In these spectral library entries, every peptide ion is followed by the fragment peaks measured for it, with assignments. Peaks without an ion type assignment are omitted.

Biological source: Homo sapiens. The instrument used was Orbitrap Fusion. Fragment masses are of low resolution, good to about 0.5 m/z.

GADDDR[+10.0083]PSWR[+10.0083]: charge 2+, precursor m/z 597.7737
129.05(38%) (b2)
159.05(16%) (imm W)
167.10(15%) (y1-H2O)
185.14(44%) (y1)
244.09(9%) (b3)
359.09(7%) (b4)
361.18(100%) (y5++)
371.18(9%) (y2)
418.78(80%) (y6++)
476.19(35%) (y7++)
537.21(11%) (y4-H2O)
555.33(58%) (y4)
556.30(10%) (y4 13C)
569.41(7%) (y9++)
588.95(26%) (prec-H2O++)
640.22(15%) (b6)
641.34(8%) (b6 13C)
703.31(8%) (y5-H2O)
818.34(11%) (y6-H2O)
824.36(7%) (b8)
1010.38(7%) (b9)
1048.38(18%) (y8-H2O)
1049.29(7%) (y8-H2O 13C)
ID confidence: confident, 99%

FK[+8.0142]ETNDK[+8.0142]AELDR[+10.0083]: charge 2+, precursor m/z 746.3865
167.06(6%) (y1-H2O)
185.12(68%) (y1)
266.18(9%) (b2-H2O)
284.13(43%) (b2)
300.07(8%) (y2)
395.21(19%) (b3-H2O or y3-H2O)
413.24(71%) (y3)
414.33(11%) (y3 13C)
540.53(25%) (y9++ or b9++)
542.28(20%) (y4)
543.27(7%) (y4 13C)
604.91(38%) (y10++)
613.31(37%) (y5)
614.26(14%) (y5 13C)
654.29(6%) (b11++)
672.93(73%) (y11++)
737.19(33%) (prec-H2O++)
743.26(15%) (b6)
749.39(63%) (y6)
750.37(19%) (y6 13C)
864.38(29%) (y7)
865.36(11%) (y7 13C)
960.36(6%) (y8-H2O)
978.44(42%) (y8)
979.41(19%) (y8 13C)
1079.48(98%) (y9)
1080.47(48%) (y9 13C)
1190.47(24%) (y10-H2O)
1191.57(29%) (y10-NH3)
1192.62(6%) (b10)
1208.47(100%) (y10)
1209.46(64%) (y10 13C)
1307.55(9%) (b11)
ID confidence: confident, 99%

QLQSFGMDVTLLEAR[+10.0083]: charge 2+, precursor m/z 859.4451
185.12(29%) (y1)
214.12(36%) (a2)
224.16(24%) (b2-H2O)
242.13(23%) (b2)
256.10(35%) (y2)
352.22(15%) (b3-H2O)
353.12(35%) (b3-NH3)
370.14(19%) (b3)
385.17(13%) (y3)
439.21(9%) (b4-H2O)
440.22(16%) (b4-NH3)
498.25(19%) (y4)
611.40(14%) (y5)
644.25(10%) (b6-NH3)
712.41(27%) (y6)
713.37(10%) (y6 13C)
811.45(41%) (y7)
812.39(17%) (y7 13C)
850.66(29%) (prec-H2O++)
926.44(35%) (y8)
927.49(18%) (y8 13C)
1057.50(24%) (y9)
1058.51(17%) (y9 13C)
1114.52(100%) (y10)
1115.49(64%) (y10 13C)
1261.55(38%) (y11)
1262.56(36%) (y11 13C)
1348.58(67%) (y12)
1349.60(62%) (y12 13C)
1459.62(18%) (y13-NH3)
1460.60(14%) (y13-NH3 13C)
1476.65(24%) (y13)
1477.62(26%) (y13 13C)
ID confidence: confident, 99%